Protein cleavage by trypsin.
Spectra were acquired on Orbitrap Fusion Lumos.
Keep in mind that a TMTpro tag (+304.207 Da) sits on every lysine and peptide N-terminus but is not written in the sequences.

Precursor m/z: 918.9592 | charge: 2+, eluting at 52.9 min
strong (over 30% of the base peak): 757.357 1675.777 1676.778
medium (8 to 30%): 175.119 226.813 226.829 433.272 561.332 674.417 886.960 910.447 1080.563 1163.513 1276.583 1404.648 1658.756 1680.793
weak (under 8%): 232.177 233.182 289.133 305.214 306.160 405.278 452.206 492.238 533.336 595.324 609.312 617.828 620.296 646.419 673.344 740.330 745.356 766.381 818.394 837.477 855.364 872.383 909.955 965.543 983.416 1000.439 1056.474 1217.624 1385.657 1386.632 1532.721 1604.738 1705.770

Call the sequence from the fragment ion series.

With m/z 918.9592 and charge 2+, the precursor has a neutral mass of 1835.904 Da.

y series, read from the C-terminus, beginning at water plus a proton (19.018):
y1 175.119: +156.101 = R
y2 306.160: +131.041 = M
y3 492.238: +186.078 = W
y4 620.296: +128.058 = Q
y5 757.357: +137.061 = H
y6 872.383: +115.026 = D
y7 1000.439: +128.056 = Q
y8 1163.513: +163.074 = Y
y9 1276.583: +113.070 = L/I
y10 1404.648: +128.065 = Q
MH+ exceeds the last y ion by 432.26, corresponding to Q with the terminal +304.21

Stepping through the b ions from the N-terminus, beginning from a proton (1.007):
b1 433.272: +432.265 = Q with the terminal +304.21
b2 561.332: +128.060 = Q
b3 674.417: +113.085 = L/I
b4 837.477: +163.060 = Y
b5 965.543: +128.066 = Q
b6 1080.563: +115.020 = D
b7 1217.624: +137.061 = H

The sequence assigned to this spectrum is QQLYQDHQWMR, and its computed mass is 1835.906 Da. Caveat: nothing in these steps tells L from I.

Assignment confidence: 99%
Fragment annotation:
  175.119 y1
  306.160 y2
  492.238 y3
  620.296 y4
  757.357 y5
  872.383 y6
  1000.439 y7
  1163.513 y8
  1276.583 y9
  1404.648 y10
  433.272 b1
  561.332 b2
  674.417 b3
  837.477 b4
  965.543 b5
  1080.563 b6
  1217.624 b7
  609.312 b7 2+
  673.344 b8 2+
  766.381 b9 2+
  289.133 y2-NH3
  740.330 y5-NH3
  855.364 y6-NH3
  983.416 y7-NH3
  1386.632 y10-H2O
  405.278 a1
  533.336 a2
  646.419 a3
  909.955 parent-H2O 2+
  910.447 parent-NH3 2+
  452.206 int(HQW)
  305.214 intact tag